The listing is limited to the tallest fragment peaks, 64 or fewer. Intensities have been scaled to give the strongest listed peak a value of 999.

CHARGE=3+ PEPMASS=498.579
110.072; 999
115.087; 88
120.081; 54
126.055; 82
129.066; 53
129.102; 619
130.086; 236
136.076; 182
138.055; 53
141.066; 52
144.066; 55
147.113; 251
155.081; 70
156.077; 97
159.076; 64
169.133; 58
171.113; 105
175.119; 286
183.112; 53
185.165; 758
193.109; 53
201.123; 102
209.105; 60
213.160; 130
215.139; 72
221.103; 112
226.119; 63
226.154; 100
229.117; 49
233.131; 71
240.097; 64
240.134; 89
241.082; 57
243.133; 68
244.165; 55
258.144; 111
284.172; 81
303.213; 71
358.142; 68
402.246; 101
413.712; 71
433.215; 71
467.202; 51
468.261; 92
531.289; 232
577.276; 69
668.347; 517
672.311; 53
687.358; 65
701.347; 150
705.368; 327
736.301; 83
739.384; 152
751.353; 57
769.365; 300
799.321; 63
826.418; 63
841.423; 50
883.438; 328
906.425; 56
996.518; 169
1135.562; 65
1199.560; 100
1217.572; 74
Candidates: {"VIEVM(+15.99)HPGM(+15.99)PSHK": 0.99}
Molecular formula: C64H104N18O19S2
Calculated monoisotopic mass: 1492.7167 Da
Explained intensity: 45%
Bond coverage: 7 of 12
Protein's organism: Spodoptera frugiperda
Measured neutral mass: 1492.715 Da
Order not shown by the fragments: V1-I2, E3-M5, G8-M9, P10-S11
Annotated peaks: 110.072 (Imm-H), 129.102 (y1-H2O), 130.086 (y1-NH3), 147.113 (y1), 185.165 (a2), 213.160 (b2), 226.119 (y4-NH3++), 284.172 (y2), 468.261 (y4), 672.311 (y6), 705.368 (y7-CH4SO), 751.353 (y7-H2O), 769.365 (y7), 906.425 (y8), 1217.572 (y11-CH4SO)

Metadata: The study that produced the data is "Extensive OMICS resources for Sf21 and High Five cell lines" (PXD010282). Organisms in this study: Spodoptera frugiperda and Trichoplusia ni. Sample details: strain: Sf21; material: cells; extract: tryptic peptides, high pH reversed-phase prefractionated; method: MaxQuant Andromeda peak list, HCD FTMS. Proteins were proteolysed with trypsin. These are deconvoluted peaks, so an ion of higher charge, the precursor included, can appear at its 1+ m/z.